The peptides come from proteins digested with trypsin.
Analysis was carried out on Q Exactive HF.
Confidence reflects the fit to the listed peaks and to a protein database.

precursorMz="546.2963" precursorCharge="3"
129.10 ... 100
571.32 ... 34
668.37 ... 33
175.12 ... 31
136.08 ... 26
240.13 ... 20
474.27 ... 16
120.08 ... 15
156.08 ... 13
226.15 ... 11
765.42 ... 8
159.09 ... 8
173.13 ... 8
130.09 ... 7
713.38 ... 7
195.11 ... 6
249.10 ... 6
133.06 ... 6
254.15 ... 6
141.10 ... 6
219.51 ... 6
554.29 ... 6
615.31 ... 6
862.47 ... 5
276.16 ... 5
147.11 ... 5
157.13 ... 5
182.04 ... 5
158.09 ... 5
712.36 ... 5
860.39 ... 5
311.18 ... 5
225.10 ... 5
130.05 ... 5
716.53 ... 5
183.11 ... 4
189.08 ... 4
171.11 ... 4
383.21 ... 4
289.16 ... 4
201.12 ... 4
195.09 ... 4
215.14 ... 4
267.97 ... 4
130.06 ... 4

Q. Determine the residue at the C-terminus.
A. Arginine, symbol R.

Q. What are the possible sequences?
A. {"EKPKYEPPPPPTTR": 0.99}

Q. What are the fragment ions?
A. 136.08 immonium Y, 158.09 y(1)-NH3, 175.12 y(1), 240.13 b(2)-H2O, 276.16 y(2), 383.21 y(7)++, 474.27 y(4), 554.29 y(5)-NH3, 571.32 y(5), 615.31 PKYEP internal, 668.37 y(6), 712.36 PKYEPP internal, 765.42 y(7), 862.47 y(8)

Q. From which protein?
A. 26S proteasome regulatory subunit 4 homolog (IFM46972_00160, A0A8H3MY63, Aspergillus udagawae), residues 25 to 38 (not unique: other genes encoding it, 5).

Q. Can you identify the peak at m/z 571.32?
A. The peak at m/z 571.32 comes from y(5), that is, the last 5 residues (PPTTR), charge 1+.